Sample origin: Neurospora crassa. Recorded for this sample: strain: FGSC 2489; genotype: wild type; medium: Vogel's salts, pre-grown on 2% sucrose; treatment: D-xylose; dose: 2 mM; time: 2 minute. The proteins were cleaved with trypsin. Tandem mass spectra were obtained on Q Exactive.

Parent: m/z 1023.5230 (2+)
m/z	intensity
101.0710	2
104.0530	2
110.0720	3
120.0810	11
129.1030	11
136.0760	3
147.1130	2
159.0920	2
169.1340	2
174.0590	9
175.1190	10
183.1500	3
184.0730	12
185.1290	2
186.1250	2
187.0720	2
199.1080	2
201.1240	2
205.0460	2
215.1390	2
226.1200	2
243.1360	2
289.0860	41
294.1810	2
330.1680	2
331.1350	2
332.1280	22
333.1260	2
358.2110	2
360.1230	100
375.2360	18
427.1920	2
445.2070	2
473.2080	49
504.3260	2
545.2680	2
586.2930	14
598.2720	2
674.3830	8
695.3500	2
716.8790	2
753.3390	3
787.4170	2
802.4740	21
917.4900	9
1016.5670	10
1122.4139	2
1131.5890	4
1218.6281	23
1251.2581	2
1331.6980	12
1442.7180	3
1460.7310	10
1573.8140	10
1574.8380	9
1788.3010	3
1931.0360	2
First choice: (ac)-MDAIIELSDVDKALDLSR (confidence 0.99)
Mods: acetylation on the N-terminus; Molecular formula: C87H148N22O32S; Protein: Chorismate mutase (NCU07725, Q7S8R4); Protein's organism: Neurospora crassa; Measured neutral mass: 2045.031 Da; Stretches of unproven order: A13-D15, L16-S17
Annotated peaks:
104.0530  immonium M
174.0590  b(1)+
175.1190  y(1)+
185.1290  AI internal
187.0720  DA internal
201.1240  LS internal
289.0860  b(2)+
332.1280  a(3)+
358.2110  y(3)-NH3+
360.1230  b(3)+
375.2360  y(3)+
445.2070  a(4)+
473.2080  b(4)+
586.2930  b(5)+
674.3830  y(6)+
787.4170  y(14)++
802.4740  y(7)+
917.4900  y(8)+
1016.5670  y(9)+
1131.5890  y(10)+
1218.6281  y(11)+
1331.6980  y(12)+
1460.7310  y(13)+
1573.8140  y(14)+